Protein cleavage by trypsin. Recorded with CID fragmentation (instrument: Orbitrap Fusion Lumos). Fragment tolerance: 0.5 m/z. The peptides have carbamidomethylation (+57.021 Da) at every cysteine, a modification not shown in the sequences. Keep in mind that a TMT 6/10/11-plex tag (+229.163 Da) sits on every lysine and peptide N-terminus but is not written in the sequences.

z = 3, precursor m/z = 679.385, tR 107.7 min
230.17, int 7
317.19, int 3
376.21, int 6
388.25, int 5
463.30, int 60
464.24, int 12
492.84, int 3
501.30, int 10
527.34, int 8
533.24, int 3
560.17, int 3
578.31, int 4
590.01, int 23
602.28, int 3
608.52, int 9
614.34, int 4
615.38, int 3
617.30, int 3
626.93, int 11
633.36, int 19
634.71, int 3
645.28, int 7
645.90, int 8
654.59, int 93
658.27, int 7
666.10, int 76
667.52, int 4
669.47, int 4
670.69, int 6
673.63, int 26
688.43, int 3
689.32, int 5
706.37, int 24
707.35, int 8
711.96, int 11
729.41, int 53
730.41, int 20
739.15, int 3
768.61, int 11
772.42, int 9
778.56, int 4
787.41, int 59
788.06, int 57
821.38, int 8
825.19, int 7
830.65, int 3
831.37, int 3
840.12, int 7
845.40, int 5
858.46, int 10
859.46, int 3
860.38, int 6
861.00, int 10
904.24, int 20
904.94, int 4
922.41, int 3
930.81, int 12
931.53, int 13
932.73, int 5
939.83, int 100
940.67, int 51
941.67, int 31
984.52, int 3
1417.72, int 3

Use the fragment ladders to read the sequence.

The precursor's neutral mass is 2035.133 Da, given m/z 679.385 and charge 3+.

In the y series, reading runs from the C-terminus and begins at water plus a proton (19.018):
y1 376.21: +357.19 = K(+229.16)
y2 463.30: +87.09 = S
y3 578.31: +115.01 = D
y4 706.37: +128.06 = Q
y5 821.38: +115.01 = D
MH+ - last y ion: 1214.76 = a gap (residues unknown)

The b-ion series, read from the N-terminus, with a start of 1.007 (one proton):
b1 317.19: +316.18 = S with the terminal +229.16
b2 388.25: +71.06 = A
b3 501.30: +113.05 = L/I
b4 614.34: +113.04 = L/I
b5 729.41: +115.07 = D
b6 858.46: +129.05 = E

Between the cleavages of b 858.46 and y 821.38, by the precursor mass: 357.31 = K(+229.16)

This spectrum was matched to SALIDEKDQDSK, which has a computed mass of 2035.141 Da. The masses do not tell L from I, so that choice is not read from the ladders.

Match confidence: 0.99
Fragment matches:
317.19,b1
376.21,y1
388.25,b2
463.30,y2
464.24,y2 isotope
501.30,b3
578.31,y3
590.01,y6^2+
608.52,b7^2+
614.34,b4
654.59,y7^2+
666.10,b8^2+
673.63,precursor-H2O^3+
688.43,y4-H2O
689.32,y4-NH3
706.37,y4
707.35,y4 isotope
711.96,y8^2+
729.41,b5
730.41,b5 isotope
768.61,y9^2+
778.56,b10-H2O^2+
787.41,b10^2+
821.38,y5
825.19,y10^2+
858.46,b6
859.46,b6 isotope
860.38,y11^2+